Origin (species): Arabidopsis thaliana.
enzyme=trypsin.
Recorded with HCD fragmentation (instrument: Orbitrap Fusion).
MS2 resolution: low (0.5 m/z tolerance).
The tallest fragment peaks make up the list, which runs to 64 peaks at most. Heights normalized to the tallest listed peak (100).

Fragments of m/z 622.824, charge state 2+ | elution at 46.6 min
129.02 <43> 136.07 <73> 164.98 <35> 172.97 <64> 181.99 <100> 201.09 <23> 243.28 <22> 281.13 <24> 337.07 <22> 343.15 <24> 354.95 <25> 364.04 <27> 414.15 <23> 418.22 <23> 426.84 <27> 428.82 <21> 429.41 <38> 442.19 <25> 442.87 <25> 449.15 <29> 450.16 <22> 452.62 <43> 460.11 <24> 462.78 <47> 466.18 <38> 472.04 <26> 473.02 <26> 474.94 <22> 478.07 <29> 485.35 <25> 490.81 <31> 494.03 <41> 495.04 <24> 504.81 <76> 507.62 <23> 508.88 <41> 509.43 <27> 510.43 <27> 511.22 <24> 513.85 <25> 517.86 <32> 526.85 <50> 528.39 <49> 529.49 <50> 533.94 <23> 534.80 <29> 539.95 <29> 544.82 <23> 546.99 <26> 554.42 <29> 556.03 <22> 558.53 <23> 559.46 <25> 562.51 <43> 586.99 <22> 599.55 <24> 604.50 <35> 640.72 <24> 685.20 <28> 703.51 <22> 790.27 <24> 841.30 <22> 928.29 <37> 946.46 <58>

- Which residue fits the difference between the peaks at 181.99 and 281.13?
  The gap equals 99.14 and corresponds to valine (V), which has a residue mass of 99.07.

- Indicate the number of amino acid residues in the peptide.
  Number of residues: 12.

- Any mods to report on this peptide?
  No modification to report.

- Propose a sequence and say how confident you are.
  1) KLISSSSSSSVY | 99%

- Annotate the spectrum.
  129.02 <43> [unknown] 136.07 <73> [imm. Y] 164.98 <35> [unknown] 172.97 <64> [unknown] 181.99 <100> [y(1)] 201.09 <23> [unknown] 243.28 <22> [unknown] 281.13 <24> [y(2)] 337.07 <22> [unknown] 343.15 <24> [unknown] 354.95 <25> [unknown] 364.04 <27> [unknown] 414.15 <23> [unknown] 418.22 <23> [unknown] 426.84 <27> [unknown] 428.82 <21> [unknown] 429.41 <38> [unknown] 442.19 <25> [b(4)] 442.87 <25> [unknown] 449.15 <29> [unknown] 450.16 <22> [unknown] 452.62 <43> [unknown] 460.11 <24> [unknown] 462.78 <47> [unknown] 466.18 <38> [unknown] 472.04 <26> [unknown] 473.02 <26> [unknown] 474.94 <22> [unknown] 478.07 <29> [unknown] 485.35 <25> [unknown] 490.81 <31> [unknown] 494.03 <41> [unknown] 495.04 <24> [unknown] 504.81 <76> [unknown] 507.62 <23> [unknown] 508.88 <41> [unknown] 509.43 <27> [unknown] 510.43 <27> [unknown] 511.22 <24> [unknown] 513.85 <25> [unknown] 517.86 <32> [unknown] 526.85 <50> [unknown] 528.39 <49> [unknown] 529.49 <50> [b(5)] 533.94 <23> [unknown] 534.80 <29> [unknown] 539.95 <29> [unknown] 544.82 <23> [unknown] 546.99 <26> [unknown] 554.42 <29> [unknown] 556.03 <22> [unknown] 558.53 <23> [unknown] 559.46 <25> [unknown] 562.51 <43> [unknown] 586.99 <22> [unknown] 599.55 <24> [unknown] 604.50 <35> [unknown] 640.72 <24> [unknown] 685.20 <28> [unknown] 703.51 <22> [b(7)] 790.27 <24> [b(8)] 841.30 <22> [unknown] 928.29 <37> [unknown] 946.46 <58> [b(10)-H2O]

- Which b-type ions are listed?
  b4, b5, b7 and b8.